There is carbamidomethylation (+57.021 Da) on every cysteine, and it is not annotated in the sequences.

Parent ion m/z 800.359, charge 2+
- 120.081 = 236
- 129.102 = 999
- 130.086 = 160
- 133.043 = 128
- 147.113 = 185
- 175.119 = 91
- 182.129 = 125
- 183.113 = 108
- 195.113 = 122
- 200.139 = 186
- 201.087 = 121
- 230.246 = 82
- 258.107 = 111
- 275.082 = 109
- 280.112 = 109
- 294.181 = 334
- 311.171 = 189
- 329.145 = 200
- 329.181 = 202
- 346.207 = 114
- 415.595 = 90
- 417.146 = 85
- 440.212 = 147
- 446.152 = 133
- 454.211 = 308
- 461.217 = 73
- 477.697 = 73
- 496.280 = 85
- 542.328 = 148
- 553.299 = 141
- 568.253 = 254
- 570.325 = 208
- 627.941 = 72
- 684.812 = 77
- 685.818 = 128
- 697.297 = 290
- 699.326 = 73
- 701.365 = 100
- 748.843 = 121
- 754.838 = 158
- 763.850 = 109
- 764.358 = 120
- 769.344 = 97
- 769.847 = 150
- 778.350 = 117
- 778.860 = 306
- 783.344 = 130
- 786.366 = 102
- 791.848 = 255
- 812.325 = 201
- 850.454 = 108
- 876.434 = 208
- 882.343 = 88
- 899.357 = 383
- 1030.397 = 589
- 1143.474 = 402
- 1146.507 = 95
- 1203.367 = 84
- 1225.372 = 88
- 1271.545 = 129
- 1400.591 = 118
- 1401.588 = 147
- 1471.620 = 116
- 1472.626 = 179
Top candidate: KAEQLMSDENCFK
ID confidence: 0.99
Formula: C66H106N18O24S2
Theoretical neutral mass: 1598.7069 Da
Matched intensity: 70%
Cleavages seen: 12 of 12
Organism: Homo sapiens
Peak assignments: y(1) at 147.113, y(2) at 294.181, y(3) at 454.211, y(4) at 568.253, y(5) at 697.297, y(6) at 812.325, y(7) at 899.357, y(8) at 1030.397, y(9) at 1143.474, y(10) at 1271.545, y(11) at 1400.591, y(12) at 1471.620, b(2) at 200.139, b(3) at 329.181, b(5) at 570.325, b(6) at 701.365, b(10) at 1146.507, y(1)-H2O at 129.102, y(1)-NH3 at 130.086, b(2)-H2O at 182.129, b(2)-NH3 at 183.113, b(3)-H2O at 311.171, b(4)-NH3 at 440.212, b(5)-NH3 at 553.299, a(5) at 542.328, precursor-NH3++ at 791.848, internal AE at 201.087, internal EQ at 258.107, internal NC at 275.082, internal AEQ at 329.145, internal SDEN at 446.152, Imm-F at 120.081, Imm-C(cam) at 133.043, y(11) iso1 at 1401.588, y(12) iso1 at 1472.626

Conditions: The sample comes from Homo sapiens. Experimental condition: clinical group: histologically normal; time: adult; material: pancreas; extract: basic reversed-phase peptide fractionation; method: basic reversed-phase fractionation, LTQ Orbitrap Elite; fraction: 22. Peptides were produced with trypsin as the protease. Fragmentation type: HCD.